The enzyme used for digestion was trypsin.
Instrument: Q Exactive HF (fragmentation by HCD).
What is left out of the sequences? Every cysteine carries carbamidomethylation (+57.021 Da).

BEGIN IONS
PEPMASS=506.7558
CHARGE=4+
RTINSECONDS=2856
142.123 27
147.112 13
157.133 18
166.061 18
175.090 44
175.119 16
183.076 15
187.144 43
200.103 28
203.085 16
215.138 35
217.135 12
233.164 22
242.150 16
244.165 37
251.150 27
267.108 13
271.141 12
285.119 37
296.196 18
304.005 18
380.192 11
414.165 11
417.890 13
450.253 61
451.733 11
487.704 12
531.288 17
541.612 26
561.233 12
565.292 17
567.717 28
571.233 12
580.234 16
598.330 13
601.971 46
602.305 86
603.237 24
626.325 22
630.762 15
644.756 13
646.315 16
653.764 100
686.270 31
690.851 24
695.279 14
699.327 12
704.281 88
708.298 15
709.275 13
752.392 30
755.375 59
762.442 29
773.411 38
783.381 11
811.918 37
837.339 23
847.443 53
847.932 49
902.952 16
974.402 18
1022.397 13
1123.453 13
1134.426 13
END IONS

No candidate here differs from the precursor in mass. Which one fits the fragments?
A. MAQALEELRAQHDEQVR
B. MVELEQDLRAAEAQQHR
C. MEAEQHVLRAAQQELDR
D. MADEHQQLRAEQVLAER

A, that is, MAQALEELRAQHDEQVR. Count the b and y ions that match: 14 for A, 1 for B, 1 for C and 2 for D.

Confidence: 99%
Assignments: 175.090 (a2) | 175.119 (y1) | 203.085 (b2) | 271.141 (int(AQA)) | 380.192 (y9(3+)) | 417.890 (y10(3+)) | 531.288 (y4) | 541.612 (y13(3+)) | 565.292 (y14(3+)) | 626.325 (y10(2+)) | 646.315 (y5) | 690.851 (y11(2+)) | 755.375 (y12(2+)) | 783.381 (y6) | 811.918 (y13(2+)) | 847.443 (y14(2+)) | 902.952 (y15-NH3(2+))